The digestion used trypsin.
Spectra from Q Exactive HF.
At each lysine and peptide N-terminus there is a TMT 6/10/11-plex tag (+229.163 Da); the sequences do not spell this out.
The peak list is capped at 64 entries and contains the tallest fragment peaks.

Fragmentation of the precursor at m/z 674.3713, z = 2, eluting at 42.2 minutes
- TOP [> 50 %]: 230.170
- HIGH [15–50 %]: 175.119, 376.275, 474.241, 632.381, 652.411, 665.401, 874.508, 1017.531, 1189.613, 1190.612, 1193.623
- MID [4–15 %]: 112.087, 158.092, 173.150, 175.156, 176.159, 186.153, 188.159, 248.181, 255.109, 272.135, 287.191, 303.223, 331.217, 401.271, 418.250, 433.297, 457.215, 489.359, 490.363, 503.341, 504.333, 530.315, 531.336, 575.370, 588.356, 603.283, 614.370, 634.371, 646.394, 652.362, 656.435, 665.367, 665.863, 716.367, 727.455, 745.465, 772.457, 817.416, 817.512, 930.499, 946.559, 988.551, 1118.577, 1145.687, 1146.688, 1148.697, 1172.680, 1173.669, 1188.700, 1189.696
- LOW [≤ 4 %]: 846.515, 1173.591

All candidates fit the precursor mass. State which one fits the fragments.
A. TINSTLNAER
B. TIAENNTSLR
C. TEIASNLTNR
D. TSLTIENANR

TSLTIENANR, option D.

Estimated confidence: 99%
Matched peaks: y1 (175.119); y4 (474.241); y5 (603.283); y6 (716.367); y7 (817.416); y8 (930.499); y9 (1017.531); b1 (331.217); b2 (418.250); b3 (531.336); b4 (632.381); b5 (745.465); b6 (874.508); b7 (988.551); y1-NH3 (158.092); y2-NH3 (272.135); y4-NH3 (457.215); b4-H2O (614.370); b5-H2O (727.455); a1 (303.223); a3 (503.341); a6 (846.515); parent-H2O++ (665.367); parent-NH3++ (665.863); R-NH3 immonium (112.087); tag ion (230.170)